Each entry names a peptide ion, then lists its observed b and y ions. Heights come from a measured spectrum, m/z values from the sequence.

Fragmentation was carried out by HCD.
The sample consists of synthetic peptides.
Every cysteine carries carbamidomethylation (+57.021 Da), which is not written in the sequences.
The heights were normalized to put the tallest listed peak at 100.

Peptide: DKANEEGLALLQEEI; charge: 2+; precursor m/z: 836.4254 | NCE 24
1041.521 (100%) (b10)
1154.605 (84%) (b11)
928.437 (65%) (b9)
706.357 (58%) (b13²⁺)
518.246 (54%) (y4)
857.400 (54%) (b8)
631.330 (46%) (y5)
770.878 (46%) (b14²⁺)
390.187 (37%) (y3)
1282.664 (36%) (b12)
687.294 (23%) (b6)
744.414 (23%) (y6)
132.102 (22%) (y1)
261.145 (22%) (y2)
641.836 (21%) (b12²⁺)
815.451 (21%) (y7)
577.806 (20%) (b11²⁺)
558.252 (17%) (b5)
521.264 (15%) (b10²⁺)
1411.706 (15%) (b13)
429.209 (10%) (b4)
985.556 (10%) (y9)
244.129 (8%) (b2)
464.722 (6%) (b9²⁺)
315.166 (5%) (b3)
1114.599 (5%) (y10)
1243.642 (1%) (y11)

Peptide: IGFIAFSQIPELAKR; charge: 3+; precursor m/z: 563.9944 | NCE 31
713.430 (100%) (y6)
630.359 (46%) (y11²⁺)
318.181 (29%) (b3)
788.946 (28%) (y14²⁺)
594.840 (23%) (y10²⁺)
686.901 (21%) (y12²⁺)
357.219 (20%) (y6²⁺)
521.306 (15%) (y9²⁺)
760.435 (12%) (y13²⁺)
826.515 (12%) (y7)
1041.605 (11%) (y9)
171.113 (8%) (b2)
487.335 (6%) (y4)
864.461 (6%) (b8)
954.573 (6%) (y8)
175.119 (5%) (y1)
1188.674 (5%) (y10)
1259.711 (5%) (y11)
374.251 (4%) (y3)
502.302 (4%) (b5)
616.378 (4%) (y5)
413.761 (3%) (y7²⁺)
649.371 (3%) (b6)
303.214 (2%) (y2)
431.265 (2%) (b4)
477.790 (2%) (y8²⁺)

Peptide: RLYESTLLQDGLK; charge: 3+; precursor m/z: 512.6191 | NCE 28
673.388 (100%) (y6)
750.378 (56%) (b6)
560.304 (45%) (y5)
786.472 (33%) (y7)
863.462 (30%) (b7)
562.298 (24%) (b4)
649.330 (17%) (b5)
432.245 (15%) (y4)
433.256 (14%) (b3)
317.218 (13%) (y3)
337.198 (10%) (y6²⁺)
147.113 (6%) (y1)
887.520 (6%) (y8)
393.740 (4%) (y7²⁺)
270.192 (3%) (b2)
976.546 (3%) (b8)
974.552 (2%) (y9)
260.197 (1%) (y2)
281.653 (1%) (b4²⁺)

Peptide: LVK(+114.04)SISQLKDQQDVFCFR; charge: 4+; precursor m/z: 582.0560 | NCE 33
629.286 (100%) (y4)
482.218 (33%) (y3)
728.355 (31%) (y5)
843.382 (15%) (y6)
213.160 (9%) (b2)
322.187 (9%) (y2)
455.298 (9%) (b3)
799.431 (8%) (b13²⁺)
175.119 (7%) (y1)
315.147 (7%) (y4²⁺)
655.414 (5%) (b5)
542.330 (4%) (b4)
671.814 (4%) (y10²⁺)
677.888 (4%) (b11²⁺)
835.901 (3%) (y13²⁺)
870.504 (3%) (b7)
1214.526 (3%) (y9)
613.859 (2%) (b10²⁺)
971.440 (2%) (y7)
983.588 (2%) (b8)
1099.499 (2%) (y8)
241.613 (1%) (y3²⁺)
371.727 (1%) (b6²⁺)
435.756 (1%) (b7²⁺)
741.917 (1%) (b12²⁺)
892.443 (1%) (y14²⁺)
922.499 (1%) (b15²⁺)
935.959 (1%) (y15²⁺)

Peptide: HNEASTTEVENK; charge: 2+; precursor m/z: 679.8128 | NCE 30
252.109 (100%) (b2)
1221.559 (91%) (y11)
261.156 (74%) (y2)
1107.516 (59%) (y10)
870.359 (56%) (b8)
1098.470 (56%) (b10)
969.427 (42%) (b9)
489.267 (37%) (y4)
978.474 (37%) (y9)
390.198 (35%) (y3)
381.152 (30%) (b3)
147.113 (29%) (y1)
907.437 (29%) (y8)
452.189 (16%) (b4)
820.405 (9%) (y7)

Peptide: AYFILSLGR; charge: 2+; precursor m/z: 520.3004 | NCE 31
545.341 (100%) (y5)
805.493 (81%) (y7)
658.425 (61%) (y6)
432.257 (46%) (y4)
235.108 (43%) (b2)
382.176 (31%) (b3)
345.224 (7%) (y3)
232.140 (5%) (y2)
495.260 (5%) (b4)
175.119 (4%) (y1)
968.556 (2%) (y8)

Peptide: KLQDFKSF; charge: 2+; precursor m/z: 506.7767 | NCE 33
253.118 (100%) (y2)
166.086 (90%) (y1)
485.272 (55%) (b4)
632.340 (55%) (b5)
760.435 (50%) (b6)
381.213 (40%) (y3)
370.245 (30%) (b3)
424.237 (30%) (b7²⁺)
242.186 (25%) (b2)
771.367 (25%) (y6)
884.451 (25%) (y7)
528.282 (20%) (y4)
643.309 (15%) (y5)

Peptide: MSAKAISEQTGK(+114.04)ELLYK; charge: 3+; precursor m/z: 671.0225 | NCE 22
1065.594 (100%) (y8)
940.510 (91%) (y16²⁺)
964.546 (91%) (y7)
851.446 (67%) (b15²⁺)
310.176 (66%) (y2)
533.301 (61%) (y8²⁺)
818.408 (61%) (b8)
896.994 (59%) (y15²⁺)
602.333 (55%) (b6)
705.367 (43%) (y11²⁺)
932.977 (43%) (b16²⁺)
147.113 (41%) (y1)
473.737 (40%) (b9²⁺)
797.428 (34%) (y13²⁺)
738.362 (33%) (b13²⁺)
946.466 (33%) (b9)
423.260 (30%) (y3)
761.909 (30%) (y12²⁺)
418.212 (29%) (b4)
482.777 (24%) (y7²⁺)
597.330 (24%) (y9²⁺)
524.261 (23%) (b10²⁺)
219.080 (22%) (b2)
794.904 (22%) (b14²⁺)
454.266 (20%) (y6²⁺)
673.840 (20%) (b12²⁺)
536.344 (19%) (y4)
861.475 (17%) (y14²⁺)
689.365 (16%) (b7)
489.249 (13%) (b5)

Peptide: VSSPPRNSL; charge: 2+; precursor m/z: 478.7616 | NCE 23
342.195 (100%) (y6²⁺)
385.711 (94%) (y7²⁺)
770.416 (85%) (y7)
683.383 (82%) (y6)
857.448 (49%) (y8)
586.331 (44%) (y5)
187.108 (37%) (b2)
429.227 (9%) (y8²⁺)
274.140 (4%) (b3)
132.102 (3%) (y1)
293.669 (3%) (y5²⁺)
413.214 (3%) (b8²⁺)
825.421 (3%) (b8)
219.134 (1%) (y2)
489.278 (1%) (y4)
738.389 (1%) (b7)

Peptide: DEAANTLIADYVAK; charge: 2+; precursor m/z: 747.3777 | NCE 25
316.114 (100%) (b3)
779.430 (87%) (y7)
245.077 (78%) (b2)
1107.604 (73%) (y10)
666.346 (67%) (y6)
892.514 (59%) (y8)
993.562 (45%) (y9)
387.151 (36%) (b4)
1178.642 (35%) (y11)
602.242 (22%) (b6)
595.309 (18%) (y5)
480.282 (16%) (y4)
1249.679 (15%) (y12)
218.150 (14%) (y2)
147.113 (10%) (y1)
715.326 (10%) (b7)
317.218 (9%) (y3)
501.194 (9%) (b5)
828.410 (6%) (b8)
625.343 (4%) (y12²⁺)
554.306 (2%) (y10²⁺)
899.447 (2%) (b9)
1177.537 (2%) (b11)
1014.474 (1%) (b10)

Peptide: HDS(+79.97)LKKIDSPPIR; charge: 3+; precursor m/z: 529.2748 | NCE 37
569.341 (100%) (y5)
684.367 (68%) (y6)
482.309 (46%) (y4)
253.093 (44%) (b2)
797.452 (43%) (y7)
175.119 (24%) (y1)
385.256 (17%) (y3)
925.547 (15%) (y8)
395.186 (10%) (b6²⁺)
241.658 (9%) (y4²⁺)
451.728 (6%) (b7²⁺)
463.277 (6%) (y8²⁺)
661.271 (6%) (b5)
420.091 (3%) (b3)
509.242 (3%) (b8²⁺)
789.365 (3%) (b6)
288.203 (2%) (y2)
527.324 (2%) (y9²⁺)
552.758 (2%) (b9²⁺)